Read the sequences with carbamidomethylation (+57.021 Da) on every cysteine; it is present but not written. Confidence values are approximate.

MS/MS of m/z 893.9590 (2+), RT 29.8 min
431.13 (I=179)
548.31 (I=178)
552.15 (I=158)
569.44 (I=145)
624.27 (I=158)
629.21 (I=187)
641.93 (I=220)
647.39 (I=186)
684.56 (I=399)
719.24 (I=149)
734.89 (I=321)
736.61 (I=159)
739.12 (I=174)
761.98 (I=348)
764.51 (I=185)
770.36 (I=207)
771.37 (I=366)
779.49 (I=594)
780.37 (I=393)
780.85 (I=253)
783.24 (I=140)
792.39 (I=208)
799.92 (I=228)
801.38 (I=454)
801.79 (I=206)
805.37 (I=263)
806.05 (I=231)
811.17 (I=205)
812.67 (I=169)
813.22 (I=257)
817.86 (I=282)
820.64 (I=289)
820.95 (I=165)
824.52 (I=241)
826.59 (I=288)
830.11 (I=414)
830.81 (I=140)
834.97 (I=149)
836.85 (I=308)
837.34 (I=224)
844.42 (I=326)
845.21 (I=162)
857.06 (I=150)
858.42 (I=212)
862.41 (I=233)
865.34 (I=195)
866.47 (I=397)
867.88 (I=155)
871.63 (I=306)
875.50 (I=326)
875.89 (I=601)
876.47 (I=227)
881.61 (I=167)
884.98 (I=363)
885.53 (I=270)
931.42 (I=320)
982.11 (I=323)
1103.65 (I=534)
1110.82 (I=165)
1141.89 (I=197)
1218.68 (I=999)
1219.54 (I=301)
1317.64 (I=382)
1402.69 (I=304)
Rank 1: GKGQVVDGDNGIVYTHK, firm
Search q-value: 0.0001
Order taken from the database: G1-K2, G3-V5, G8-D9, N10-I12, T15-K17
Explained peaks:
y4: 548.31
b6: 569.44
y5: 647.39
b7: 684.56
y15^2: 801.38
p-H2O^2: 884.98
y8: 931.42
y10: 1103.65
y11: 1218.68
y11+i: 1219.54
y12: 1317.64
b14: 1402.69

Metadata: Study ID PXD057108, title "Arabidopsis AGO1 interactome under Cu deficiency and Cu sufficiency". Sample organism: Arabidopsis thaliana. Sample conditions: strain: Col-0; material: seedlings; time: 12 days growth; extract: Strep-Tactin affinity purification of TST-AGO1 complexes. Cleavage enzyme: trypsin. The instrument in this experiment was Orbitrap Fusion; ions were fragmented by CID. Fragment tolerance: 0.5 m/z.